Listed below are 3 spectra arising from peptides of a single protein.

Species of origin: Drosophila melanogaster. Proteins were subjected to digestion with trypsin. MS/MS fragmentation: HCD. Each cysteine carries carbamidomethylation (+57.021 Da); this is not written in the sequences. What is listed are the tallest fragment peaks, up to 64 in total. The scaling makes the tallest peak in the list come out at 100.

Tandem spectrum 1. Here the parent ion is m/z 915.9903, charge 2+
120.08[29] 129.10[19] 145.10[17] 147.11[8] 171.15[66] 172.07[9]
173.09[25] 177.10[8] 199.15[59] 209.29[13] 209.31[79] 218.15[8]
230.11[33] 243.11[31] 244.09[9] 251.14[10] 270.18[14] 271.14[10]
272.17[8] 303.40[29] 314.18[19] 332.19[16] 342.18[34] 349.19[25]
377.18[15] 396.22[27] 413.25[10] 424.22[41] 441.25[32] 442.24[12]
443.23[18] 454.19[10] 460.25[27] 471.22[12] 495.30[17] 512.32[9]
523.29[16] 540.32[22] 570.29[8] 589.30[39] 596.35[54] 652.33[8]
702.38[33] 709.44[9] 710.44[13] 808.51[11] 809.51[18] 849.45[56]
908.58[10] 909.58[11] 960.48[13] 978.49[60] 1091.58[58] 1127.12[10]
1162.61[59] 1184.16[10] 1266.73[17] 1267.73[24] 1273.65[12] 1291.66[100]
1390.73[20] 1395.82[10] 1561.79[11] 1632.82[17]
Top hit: VVAGNVEALEFLEQNAK
Probability correct: 99%
Identified fragments: 120.08: immonium F | 129.10: y1-18 | 147.11: y1 | 171.15: a2 | 172.07: int. GN | 199.15: b2 | 218.15: y2 | 243.11: int. QN | 270.18: b3 | 271.14: int. GNV | 314.18: y3-18 | 332.19: y3 | 342.18: int. VAGN | 413.25: a5 | 424.22: b5-17 | 441.25: b5 | 442.24: y4-18 | 443.23: y4-17 | 460.25: y4 | 512.32: a6 | 523.29: b6-17 | 540.32: b6 | 589.30: y5 | 652.33: b7-17 | 702.38: y6 | 849.45: y7 | 960.48: y8-18 | 978.49: y8 | 1091.58: y9 | 1162.61: y10 | 1273.65: y11-18 | 1291.66: y11 | 1390.73: y12 | 1561.79: y14 | 1632.82: y15

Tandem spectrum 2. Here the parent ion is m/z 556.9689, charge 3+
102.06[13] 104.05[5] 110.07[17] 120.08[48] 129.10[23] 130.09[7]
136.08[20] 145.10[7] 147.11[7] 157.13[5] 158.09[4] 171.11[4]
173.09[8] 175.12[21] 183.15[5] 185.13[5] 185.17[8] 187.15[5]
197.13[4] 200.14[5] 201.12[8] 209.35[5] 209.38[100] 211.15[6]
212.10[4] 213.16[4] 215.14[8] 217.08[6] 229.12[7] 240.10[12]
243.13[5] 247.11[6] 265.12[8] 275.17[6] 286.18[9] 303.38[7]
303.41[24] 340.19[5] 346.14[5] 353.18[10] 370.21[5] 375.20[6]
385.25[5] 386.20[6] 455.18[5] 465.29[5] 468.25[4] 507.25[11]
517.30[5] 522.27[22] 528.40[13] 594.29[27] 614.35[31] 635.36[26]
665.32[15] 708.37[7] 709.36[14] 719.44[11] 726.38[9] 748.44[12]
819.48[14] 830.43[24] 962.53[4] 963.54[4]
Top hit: QQLLNELSEPLEQK
Probability correct: 99%
Identified fragments: 102.06: immonium E | 129.10: y1-18 | 130.09: y1-17 | 147.11: y1 | 240.10: b2-17 | 275.17: y2 | 353.18: b3-17 | 370.21: b3 | 386.20: y3-18 | 465.29: b4-18 | 517.30: y4 | 614.35: y5 | 708.37: b6-18 | 709.36: b6-17 | 726.38: b6 | 830.43: y7
Probable co-eluting peptide: TALVELDDFASGTSSR (3+, m/z 556.94): 173.09: b2 | 175.12: y1 | 286.18: b3 | 385.25: b4 | 507.25: y5 | 594.29: y6 | 665.32: y7

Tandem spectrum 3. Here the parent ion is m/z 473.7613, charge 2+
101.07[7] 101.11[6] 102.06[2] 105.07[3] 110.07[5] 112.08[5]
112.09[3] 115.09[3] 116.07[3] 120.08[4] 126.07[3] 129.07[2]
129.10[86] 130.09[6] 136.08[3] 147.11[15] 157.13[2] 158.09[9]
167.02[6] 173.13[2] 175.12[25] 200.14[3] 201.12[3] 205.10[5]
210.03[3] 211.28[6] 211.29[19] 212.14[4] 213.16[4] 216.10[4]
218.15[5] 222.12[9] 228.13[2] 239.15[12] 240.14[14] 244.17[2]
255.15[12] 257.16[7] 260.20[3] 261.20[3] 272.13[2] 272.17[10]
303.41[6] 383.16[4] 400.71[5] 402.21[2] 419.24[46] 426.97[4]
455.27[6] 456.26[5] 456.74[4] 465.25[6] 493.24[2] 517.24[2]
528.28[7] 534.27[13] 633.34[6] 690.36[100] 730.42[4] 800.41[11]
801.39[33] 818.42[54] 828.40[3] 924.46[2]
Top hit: KQGVDFPR
Probability correct: 99%
Identified fragments: 101.07: immonium Q | 101.11: a1 | 112.09: immonium R-17 | 120.08: immonium F | 158.09: y1-17 | 175.12: y1 | 239.15: b2-18 | 240.14: b2-17 | 255.15: y2-17 | 257.16: b2 | 272.13: int. GVD | 272.17: y2 | 400.71: y7-18^2+ | 402.21: y3-17 | 419.24: y3 | 465.25: p-17^2+ | 517.24: y4-17 | 528.28: b5 | 534.27: y4 | 633.34: y5 | 690.36: y6 | 800.41: y7-18 | 801.39: y7-17 | 818.42: y7

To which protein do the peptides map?
Probable malonyl-CoA-acyl carrier protein transacylase, mitochondrial (beg, Q8T3L6).

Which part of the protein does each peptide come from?
QQLLNELSEPLEQK (44-57), VVAGNVEALEFLEQNAK (242-258), KQGVDFPR (342-349).

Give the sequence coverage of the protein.
39 of 379 residues, which is 10%.